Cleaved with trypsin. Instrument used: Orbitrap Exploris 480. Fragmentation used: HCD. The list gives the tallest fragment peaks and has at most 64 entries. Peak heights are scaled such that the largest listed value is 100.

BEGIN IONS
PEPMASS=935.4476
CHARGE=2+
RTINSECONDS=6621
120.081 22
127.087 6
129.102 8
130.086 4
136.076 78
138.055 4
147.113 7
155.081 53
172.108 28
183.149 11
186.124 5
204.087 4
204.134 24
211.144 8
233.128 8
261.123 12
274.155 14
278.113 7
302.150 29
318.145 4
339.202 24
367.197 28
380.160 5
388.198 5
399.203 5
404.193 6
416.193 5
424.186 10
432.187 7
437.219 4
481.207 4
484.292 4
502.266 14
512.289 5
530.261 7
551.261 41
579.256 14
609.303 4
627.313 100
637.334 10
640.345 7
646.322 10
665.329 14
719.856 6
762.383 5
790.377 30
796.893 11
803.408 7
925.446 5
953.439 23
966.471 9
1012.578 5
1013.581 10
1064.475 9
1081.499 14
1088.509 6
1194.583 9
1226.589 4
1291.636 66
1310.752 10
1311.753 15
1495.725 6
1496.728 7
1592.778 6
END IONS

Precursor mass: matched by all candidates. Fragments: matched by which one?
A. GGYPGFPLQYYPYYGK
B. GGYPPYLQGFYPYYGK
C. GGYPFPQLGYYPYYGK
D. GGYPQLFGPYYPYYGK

Chosen: A (GGYPGFPLQYYPYYGK). Count the b and y ions that match: 18 for A, 10 for B, 11 for C and 11 for D.

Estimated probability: 0.99
Labelled peaks:
147.113: y1+
204.134: y2+
367.197: y3+
530.261: y4+
627.313: y5+
790.377: y6+
953.439: y7+
1081.499: y8+
1194.583: y9+
1291.636: y10+
646.322: y10++
719.856: y11++
1495.725: y12+
1592.778: y13+
796.893: y13++
278.113: b3+
432.187: b5+
579.256: b6+
129.102: y1-H2O+
130.086: y1-NH3+
186.124: y2-H2O+
1064.475: y8-NH3+
404.193: a5+
551.261: a6+
127.087: PG-CO internal
155.081: PG internal
183.149: PL-CO internal
211.144: PL internal
233.128: YP-CO internal
261.123: YP internal
302.150: PGF internal
318.145: GYP internal
339.202: PLQ internal
399.203: PGFP internal
424.186: YYP internal
481.207: PYYG internal
502.266: PLQY internal
512.289: PGFPL internal
640.345: PGFPLQ internal
665.329: PLQYY internal
762.383: PLQYYP internal
120.081: imm F
136.076: imm Y
1496.728: y12+ isotope